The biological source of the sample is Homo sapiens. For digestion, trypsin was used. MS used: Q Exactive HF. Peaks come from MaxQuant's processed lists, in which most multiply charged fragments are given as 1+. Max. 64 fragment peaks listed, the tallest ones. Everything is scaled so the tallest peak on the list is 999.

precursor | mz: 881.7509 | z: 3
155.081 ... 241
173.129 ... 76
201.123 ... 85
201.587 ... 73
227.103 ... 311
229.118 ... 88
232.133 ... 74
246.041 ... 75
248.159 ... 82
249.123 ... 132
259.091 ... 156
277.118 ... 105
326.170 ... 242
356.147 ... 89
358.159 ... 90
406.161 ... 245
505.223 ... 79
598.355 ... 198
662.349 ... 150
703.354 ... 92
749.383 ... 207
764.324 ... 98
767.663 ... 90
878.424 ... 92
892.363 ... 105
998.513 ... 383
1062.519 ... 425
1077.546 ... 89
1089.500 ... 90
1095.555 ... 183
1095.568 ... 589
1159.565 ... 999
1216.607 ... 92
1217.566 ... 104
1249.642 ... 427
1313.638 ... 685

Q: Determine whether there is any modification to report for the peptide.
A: Yes: oxidation on M21.

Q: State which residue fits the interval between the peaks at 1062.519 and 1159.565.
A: Observed difference: 97.046. Matching residue: proline (P). Residue mass: 97.053.

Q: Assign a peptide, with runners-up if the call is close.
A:
1) FEEVEEEPEVIPGPPSESPGM[Oxidation]LTK 0.98

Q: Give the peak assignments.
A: 155.081 is int PG | 201.123 is int EV-28 | 227.103 is int EP | 229.118 is int EV | 248.159 is y2 | 249.123 is a2 | 259.091 is int EE | 277.118 is b2 | 326.170 is int PEV | 356.147 is int EEP | 358.159 is int EEV | 406.161 is b3 | 505.223 is b4 | 598.355 is y6-64 | 662.349 is y6 | 749.383 is y7 | 878.424 is y8 | 892.363 is b7 | 998.513 is y10-64 | 1062.519 is y10 | 1095.568 is y11-64 | 1159.565 is y11 | 1216.607 is y12 | 1249.642 is y13-64 | 1313.638 is y13